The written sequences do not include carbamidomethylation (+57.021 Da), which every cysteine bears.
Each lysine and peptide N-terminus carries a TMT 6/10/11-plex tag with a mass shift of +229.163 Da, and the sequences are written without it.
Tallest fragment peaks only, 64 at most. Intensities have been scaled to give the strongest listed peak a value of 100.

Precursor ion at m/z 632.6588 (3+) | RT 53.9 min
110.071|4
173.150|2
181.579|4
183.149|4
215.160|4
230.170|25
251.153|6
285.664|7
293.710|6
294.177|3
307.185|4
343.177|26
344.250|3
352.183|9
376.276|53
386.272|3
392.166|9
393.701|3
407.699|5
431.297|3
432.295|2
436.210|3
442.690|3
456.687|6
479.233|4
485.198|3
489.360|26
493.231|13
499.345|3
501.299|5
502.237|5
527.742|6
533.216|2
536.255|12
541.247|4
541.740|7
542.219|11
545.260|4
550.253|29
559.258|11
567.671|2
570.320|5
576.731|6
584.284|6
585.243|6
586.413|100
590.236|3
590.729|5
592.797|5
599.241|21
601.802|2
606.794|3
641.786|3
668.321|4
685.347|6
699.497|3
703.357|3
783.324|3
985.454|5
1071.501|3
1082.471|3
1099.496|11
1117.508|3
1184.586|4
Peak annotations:
230.17	cleaved tag
251.15	b2++
285.66	b3-H3PO4++
293.71	y3++
343.18	b4-H3PO4++
376.28	y1
386.27	b1
392.17	b4++
407.70	b5-H3PO4++
436.21	b6-H3PO4++
456.69	b5++
485.20	b6++
489.36	y2
493.23	b7-H3PO4++
501.30	b2
533.22	b7-H2O++
542.22	b7++
550.25	b8-H3PO4++
570.32	b3-H3PO4
586.41	y3
590.24	b8-H2O++
590.73	b8-NH3++
599.24	b8++
606.79	b9-H3PO4++
685.35	b4-H3PO4
699.50	y4
783.32	b4
985.45	b7-H3PO4
1099.50	b8-H3PO4
Match: RDS[+79.9663]DEGNNIPLK [high]
PTMs: phosphorylation on S3 | Chemical formula: C71[13C]8H133N20[15N]2O29P | Monoisotopic mass: 1894.9556 Da | Precursor mass error: -0.5 ppm | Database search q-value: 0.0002

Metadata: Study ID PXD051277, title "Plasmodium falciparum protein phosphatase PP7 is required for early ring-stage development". Sample from Plasmodium falciparum 3D7. Experimental condition: strain: 3D7 DiCre PP7-HA:loxP; material: schizonts (saponin-lysed parasite pellet); medium: RPMI 1640 with Albumax II in human erythrocytes; extract: SMOAC phosphopeptide enrichment, basic reversed-phase fractionation; tmt channels: vehicle (DMSO) vs rapamycin-induced PP7 disruption, 5 each; fraction: fraction 4. Peptides were produced with trypsin as the protease. The instrument was Orbitrap Eclipse, and the fragmentation method was HCD.